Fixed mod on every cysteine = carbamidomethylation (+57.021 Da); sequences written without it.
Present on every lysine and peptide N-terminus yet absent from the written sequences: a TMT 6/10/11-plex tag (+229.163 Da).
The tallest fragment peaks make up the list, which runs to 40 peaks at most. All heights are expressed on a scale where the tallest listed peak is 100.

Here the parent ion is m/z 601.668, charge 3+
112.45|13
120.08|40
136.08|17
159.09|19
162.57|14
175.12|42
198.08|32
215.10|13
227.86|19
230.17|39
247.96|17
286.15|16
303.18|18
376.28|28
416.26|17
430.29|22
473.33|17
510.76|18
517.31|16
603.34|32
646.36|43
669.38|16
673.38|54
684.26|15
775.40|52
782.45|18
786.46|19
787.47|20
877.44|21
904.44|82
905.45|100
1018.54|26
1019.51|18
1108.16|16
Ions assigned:
- 175.12: y1
- 303.18: y2
- 416.26: y3
- 673.38: y5
- 786.46: y6
- 430.29: b2
- 517.31: b3
- 646.36: b4
- 775.40: b5
- 904.44: b6
- 286.15: y2-NH3
- 159.09: imm W
- 230.17: intact tag
Match: SLSEEELLAWLQR
Estimated probability: 99%
Alternative assignments: nothing close
Calculated mass: 1801.9777 Da
Share of listed intensity explained: 46%
Backbone bonds with an ion: 10 of 12
Neutral mass: 1801.982 Da
Termini: one end was not made by the enzyme

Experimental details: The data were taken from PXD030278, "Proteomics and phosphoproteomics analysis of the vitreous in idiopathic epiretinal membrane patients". Taxon: Homo sapiens. Sample conditions: material: vitreous humor. Protease for the digest: trypsin. The peptide ions were fragmented by HCD; the mass spectrometer was Orbitrap Exploris 480.